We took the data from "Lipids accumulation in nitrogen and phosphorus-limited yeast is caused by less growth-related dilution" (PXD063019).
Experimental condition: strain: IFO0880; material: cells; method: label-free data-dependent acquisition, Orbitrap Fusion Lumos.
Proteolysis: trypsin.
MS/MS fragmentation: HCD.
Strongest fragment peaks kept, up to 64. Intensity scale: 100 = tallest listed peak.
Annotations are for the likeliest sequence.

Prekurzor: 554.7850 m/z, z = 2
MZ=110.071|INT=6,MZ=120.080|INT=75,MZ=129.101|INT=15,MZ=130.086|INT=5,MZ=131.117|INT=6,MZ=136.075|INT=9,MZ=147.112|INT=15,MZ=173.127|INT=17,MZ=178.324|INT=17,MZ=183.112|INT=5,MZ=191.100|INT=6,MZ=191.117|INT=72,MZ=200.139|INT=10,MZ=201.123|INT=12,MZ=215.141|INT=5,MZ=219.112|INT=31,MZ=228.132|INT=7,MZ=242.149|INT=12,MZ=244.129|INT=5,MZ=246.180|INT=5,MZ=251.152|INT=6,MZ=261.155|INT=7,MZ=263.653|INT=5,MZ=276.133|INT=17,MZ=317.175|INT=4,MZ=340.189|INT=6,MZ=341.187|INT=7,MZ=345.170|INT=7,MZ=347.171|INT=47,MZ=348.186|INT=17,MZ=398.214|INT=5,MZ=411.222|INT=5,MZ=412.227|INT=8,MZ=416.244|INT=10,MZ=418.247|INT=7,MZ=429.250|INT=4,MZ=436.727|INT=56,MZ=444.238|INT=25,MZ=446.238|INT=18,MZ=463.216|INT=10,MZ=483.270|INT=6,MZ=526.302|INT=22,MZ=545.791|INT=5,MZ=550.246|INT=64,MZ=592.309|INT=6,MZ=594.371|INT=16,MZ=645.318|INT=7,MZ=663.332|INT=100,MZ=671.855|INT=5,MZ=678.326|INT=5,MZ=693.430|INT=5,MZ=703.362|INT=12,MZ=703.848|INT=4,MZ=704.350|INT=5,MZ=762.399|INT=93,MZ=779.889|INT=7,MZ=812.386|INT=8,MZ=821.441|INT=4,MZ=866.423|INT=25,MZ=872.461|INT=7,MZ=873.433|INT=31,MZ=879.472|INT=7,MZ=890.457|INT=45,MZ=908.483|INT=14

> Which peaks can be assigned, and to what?
y1 +K (147.112); y2 +N (261.155); y3 +S (348.186); y4 +D (463.216); y5 +S (550.246); y6 +L (663.332); y7 +V (762.399); y8 +Q (890.457); b2 +AF (219.112); b3 +Q (347.171); b4 +V (446.238); y1-H2O (129.101); y1-NH3 (130.086); y2-NH3 (244.129); y6-H2O (645.318); y8-H2O (872.461); y8-NH3 (873.433); y8-H2O^2 (436.727); a2 (191.117); a4 (418.247); int(LS-CO) (173.127); int(LS-H2O) (183.112); int(QV-CO) (200.139); int(LS) (201.123); int(QV) (228.132); int(FQ) (276.133); immonium F (120.080)

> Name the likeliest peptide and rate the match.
{"AFQVLSDSNK": "99%"}